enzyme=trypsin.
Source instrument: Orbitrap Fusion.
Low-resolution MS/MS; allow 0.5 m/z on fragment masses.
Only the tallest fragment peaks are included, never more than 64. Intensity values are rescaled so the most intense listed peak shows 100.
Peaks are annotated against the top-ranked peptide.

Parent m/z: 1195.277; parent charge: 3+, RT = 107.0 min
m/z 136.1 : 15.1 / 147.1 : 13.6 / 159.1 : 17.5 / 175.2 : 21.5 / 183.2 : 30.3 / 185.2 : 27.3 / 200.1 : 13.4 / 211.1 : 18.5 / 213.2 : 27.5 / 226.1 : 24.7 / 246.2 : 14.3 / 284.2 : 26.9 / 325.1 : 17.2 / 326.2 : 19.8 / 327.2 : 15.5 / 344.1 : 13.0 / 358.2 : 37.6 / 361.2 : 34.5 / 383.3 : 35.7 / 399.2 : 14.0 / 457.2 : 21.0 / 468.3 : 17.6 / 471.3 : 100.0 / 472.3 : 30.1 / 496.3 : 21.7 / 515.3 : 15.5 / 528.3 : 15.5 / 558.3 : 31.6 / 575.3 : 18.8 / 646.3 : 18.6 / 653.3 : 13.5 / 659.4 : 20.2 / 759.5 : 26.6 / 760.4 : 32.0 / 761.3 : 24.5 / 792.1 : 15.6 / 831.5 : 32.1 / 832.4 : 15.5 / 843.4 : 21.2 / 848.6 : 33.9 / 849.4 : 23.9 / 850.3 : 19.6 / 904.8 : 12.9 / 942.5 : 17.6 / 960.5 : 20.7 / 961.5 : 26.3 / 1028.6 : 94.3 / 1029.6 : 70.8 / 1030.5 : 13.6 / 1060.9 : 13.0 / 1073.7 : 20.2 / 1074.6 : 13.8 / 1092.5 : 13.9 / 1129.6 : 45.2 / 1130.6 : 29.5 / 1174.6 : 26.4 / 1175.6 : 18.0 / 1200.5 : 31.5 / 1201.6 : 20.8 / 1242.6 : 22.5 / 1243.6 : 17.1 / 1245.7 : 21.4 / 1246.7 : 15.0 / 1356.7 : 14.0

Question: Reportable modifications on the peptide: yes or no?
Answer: Yes, it bears oxidation on M10.

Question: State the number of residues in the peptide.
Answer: Peptide length = 34 residues.

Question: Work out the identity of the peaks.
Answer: 136.1 [imm Y] | 147.1 [y1] | 159.1 [imm W] | 246.2 [y2] | 468.3 [b4-H2O] | 471.3 [y4] | 472.3 [y4 M+1] | 558.3 [y5] | 659.4 [y6] | 760.4 [y7] | 792.1 [b14++] | 831.5 [y8] | 832.4 [y8 M+1] | 843.4 [b7] | 848.6 [b15++] | 942.5 [y9-H2O] | 960.5 [y9] | 1073.7 [y10] | 1074.6 [y10 M+1] | 1174.6 [y11] | 1175.6 [y11 M+1] | 1200.5 [b10] | 1201.6 [b10 M+1] | 1245.7 [y12] | 1246.7 [y12 M+1]

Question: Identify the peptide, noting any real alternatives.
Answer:
* WAEVHGYPLM[Oxidation]PIDGILVGTAAMATLEATTSPQVK [high]

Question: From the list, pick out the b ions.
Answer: b7, b10, b14 and b15.

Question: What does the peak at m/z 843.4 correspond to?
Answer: The annotation at m/z 843.4 is b7, which stands for the first 7 residues (WAEVHGY), charge 1+.

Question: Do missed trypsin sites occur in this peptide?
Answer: None were missed.